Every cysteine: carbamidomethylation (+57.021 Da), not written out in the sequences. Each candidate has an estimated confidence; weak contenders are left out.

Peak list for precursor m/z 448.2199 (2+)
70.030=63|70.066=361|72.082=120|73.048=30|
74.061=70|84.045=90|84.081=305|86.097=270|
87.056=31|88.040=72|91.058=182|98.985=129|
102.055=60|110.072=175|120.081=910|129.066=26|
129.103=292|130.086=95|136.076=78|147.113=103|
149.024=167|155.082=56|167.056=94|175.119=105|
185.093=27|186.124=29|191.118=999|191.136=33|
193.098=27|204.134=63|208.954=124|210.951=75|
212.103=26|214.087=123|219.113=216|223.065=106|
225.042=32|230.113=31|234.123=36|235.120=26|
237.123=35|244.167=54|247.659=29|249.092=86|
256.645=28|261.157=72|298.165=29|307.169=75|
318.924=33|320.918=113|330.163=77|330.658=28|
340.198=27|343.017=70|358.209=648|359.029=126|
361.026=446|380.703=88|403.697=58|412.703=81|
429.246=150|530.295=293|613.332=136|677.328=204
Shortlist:
1. AFM[+15.9949]TAPGGK [99%]
Mods: oxidation on M3; Explained intensity: 62%; Bonds covered: 8 of 8; Source protein: Ras-responsive element-binding protein 1 (RREB1, Q92766); Location: 625-633; Neutral mass: 894.425 Da
Fragment annotation: y1 147.11, y2 204.13, y3 261.16, y4 358.21, y5 429.25, y6 530.30, y7 677.33, y8^2 412.70, b2 219.11, y1-18 129.10, y1-17 130.09, y2-18 186.12, y4-18 340.20, y6-18^2 256.65, y7-64 613.33, y7-18^2 330.16, y7-17^2 330.66, y8-64^2 380.70, y8-18^2 403.70, a2 191.12, int PG 155.08, int PGG 212.10, int M[+15.9949]T 249.09, imm P 70.07, imm T 74.06, imm K-17 84.08, imm F 120.08

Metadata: The analysed material came from Homo sapiens. Enzyme: trypsin. Dissociation method: HCD.